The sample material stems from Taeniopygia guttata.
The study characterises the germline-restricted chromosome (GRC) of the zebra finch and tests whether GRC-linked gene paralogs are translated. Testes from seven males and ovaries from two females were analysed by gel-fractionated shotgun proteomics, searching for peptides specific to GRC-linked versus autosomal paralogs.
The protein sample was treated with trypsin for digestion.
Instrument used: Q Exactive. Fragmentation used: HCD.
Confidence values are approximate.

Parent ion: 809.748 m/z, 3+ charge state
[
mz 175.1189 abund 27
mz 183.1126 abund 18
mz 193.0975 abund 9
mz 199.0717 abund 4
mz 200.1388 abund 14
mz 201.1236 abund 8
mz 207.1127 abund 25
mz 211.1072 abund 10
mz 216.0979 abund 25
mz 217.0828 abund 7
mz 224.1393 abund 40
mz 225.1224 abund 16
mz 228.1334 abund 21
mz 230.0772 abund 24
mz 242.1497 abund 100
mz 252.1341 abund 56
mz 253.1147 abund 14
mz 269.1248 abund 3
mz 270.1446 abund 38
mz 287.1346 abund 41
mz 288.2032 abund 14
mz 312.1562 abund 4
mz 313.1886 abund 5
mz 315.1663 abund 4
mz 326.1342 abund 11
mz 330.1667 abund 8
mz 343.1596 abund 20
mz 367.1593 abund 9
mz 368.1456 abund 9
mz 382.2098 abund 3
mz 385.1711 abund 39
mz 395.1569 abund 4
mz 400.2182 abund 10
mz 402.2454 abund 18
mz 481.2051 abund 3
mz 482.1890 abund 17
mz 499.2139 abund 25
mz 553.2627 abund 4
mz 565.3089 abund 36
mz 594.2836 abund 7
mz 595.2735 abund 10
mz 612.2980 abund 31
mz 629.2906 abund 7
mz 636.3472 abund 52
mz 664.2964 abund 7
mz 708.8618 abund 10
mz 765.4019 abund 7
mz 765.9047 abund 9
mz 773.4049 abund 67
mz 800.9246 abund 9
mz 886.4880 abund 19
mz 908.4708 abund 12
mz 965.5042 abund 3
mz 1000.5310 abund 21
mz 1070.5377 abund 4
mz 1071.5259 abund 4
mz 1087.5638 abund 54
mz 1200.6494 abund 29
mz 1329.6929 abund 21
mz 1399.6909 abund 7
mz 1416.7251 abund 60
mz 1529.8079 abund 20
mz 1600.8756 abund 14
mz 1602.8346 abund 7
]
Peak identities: y(1) +R at 175.1189, y(2) +L at 288.2032, y(3) +N at 402.2454, y(4) +Y at 565.3089, y(5) +A at 636.3472, y(6) +H at 773.4049, y(7) +L at 886.4880, y(8) +N at 1000.5310, y(9) +S at 1087.5638, y(10) +L at 1200.6494, y(11) +E at 1329.6929, y(12) +S at 1416.7251, y(12)++ at 708.8618, y(13) +L at 1529.8079, y(13)++ at 765.4019, y(14)++ +A at 800.9246, y(16)++ +SQ at 908.4708, b(2) +[Acetyl]-NL at 270.1446, b(3) +D at 385.1711, b(4) +N at 499.2139, b(5) +L at 612.2980, y(12)-NH3 at 1399.6909, b(2)-H2O at 252.1341, b(2)-NH3 at 253.1147, b(3)-H2O at 367.1593, b(3)-NH3 at 368.1456, b(4)-H2O at 481.2051, b(4)-NH3 at 482.1890, b(5)-H2O at 594.2836, b(5)-NH3 at 595.2735, a(2) at 242.1497, int. LS-H2O at 183.1126, int. SE-H2O at 199.0717, int. NL-CO at 200.1388, int. LS at 201.1236, int. SQ at 216.0979, int. SE at 217.0828, int. NL at 228.1334, int. DN at 230.0772, int. SQA-H2O at 269.1248, int. SQA at 287.1346, int. LSE-H2O at 312.1562, int. QAL at 313.1886, int. NLS at 315.1663, int. LSE at 330.1667, int. LDN at 343.1596, int. LSQA at 400.2182, y(13)++ M+1 at 765.9047
Proposed peptides:
* [Acetyl]-NLDNLSQALSELSNLHAYNLR (0.30)